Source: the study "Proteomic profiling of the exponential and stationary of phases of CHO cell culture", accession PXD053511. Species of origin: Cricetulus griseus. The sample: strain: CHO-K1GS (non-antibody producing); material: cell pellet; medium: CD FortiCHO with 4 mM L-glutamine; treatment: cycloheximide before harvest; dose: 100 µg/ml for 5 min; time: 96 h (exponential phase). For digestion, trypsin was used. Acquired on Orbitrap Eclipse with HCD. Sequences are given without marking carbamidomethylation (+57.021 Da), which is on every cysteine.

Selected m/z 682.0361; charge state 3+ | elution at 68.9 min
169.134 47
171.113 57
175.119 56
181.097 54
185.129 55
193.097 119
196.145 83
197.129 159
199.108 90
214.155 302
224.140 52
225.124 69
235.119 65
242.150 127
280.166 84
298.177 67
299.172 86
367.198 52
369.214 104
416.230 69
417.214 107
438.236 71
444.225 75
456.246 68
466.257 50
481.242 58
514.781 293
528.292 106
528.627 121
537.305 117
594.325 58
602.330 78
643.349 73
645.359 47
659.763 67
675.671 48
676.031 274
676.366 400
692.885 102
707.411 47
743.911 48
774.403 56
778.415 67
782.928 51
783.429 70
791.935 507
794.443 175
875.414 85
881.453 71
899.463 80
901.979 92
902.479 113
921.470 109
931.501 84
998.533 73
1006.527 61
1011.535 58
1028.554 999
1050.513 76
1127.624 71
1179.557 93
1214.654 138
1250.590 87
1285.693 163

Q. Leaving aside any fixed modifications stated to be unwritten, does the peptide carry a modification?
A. No.

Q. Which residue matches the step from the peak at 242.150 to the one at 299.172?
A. That is a gap of 57.022, so it matches glycine (G) (residue mass 57.021).

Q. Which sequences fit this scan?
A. {"QIGYPTVASVPHSIINGYK": "near certain, 99%"}

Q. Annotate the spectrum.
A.
VP-CO internal: 169.134
IG internal: 171.113
PT-H2O internal: 181.097
VP internal: 197.129
PT internal: 199.108
a(2): 214.155
b(2)-H2O: 224.140
b(2)-NH3: 225.124
PH internal: 235.119
b(2): 242.150
PTV-H2O internal: 280.166
PTV internal: 298.177
b(3): 299.172
y(3): 367.198
PTVA internal: 369.214
b(4)-H2O: 444.225
PTVAS internal: 456.246
y(8) 2+: 466.257
y(4): 481.242
y(9) 2+: 514.781
y(5): 594.325
y(12) 2+: 643.349
precursor-H2O 3+: 676.031
precursor-NH3 3+: 676.366
y(13) 2+: 692.885
y(6): 707.411
y(15)-H2O 2+: 782.928
y(15)-NH3 2+: 783.429
y(15) 2+: 791.935
y(7): 794.443
b(9)-H2O: 899.463
y(17) 2+: 901.979
y(17) 2+ iso1: 902.479
y(8): 931.501
b(10)-H2O: 998.533
y(9)-NH3: 1011.535
y(9): 1028.554
y(10): 1127.624
y(11): 1214.654
y(12): 1285.693

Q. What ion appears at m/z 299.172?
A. m/z 299.172 represents b(3), namely the first 3 residues (QIG), charge 1+.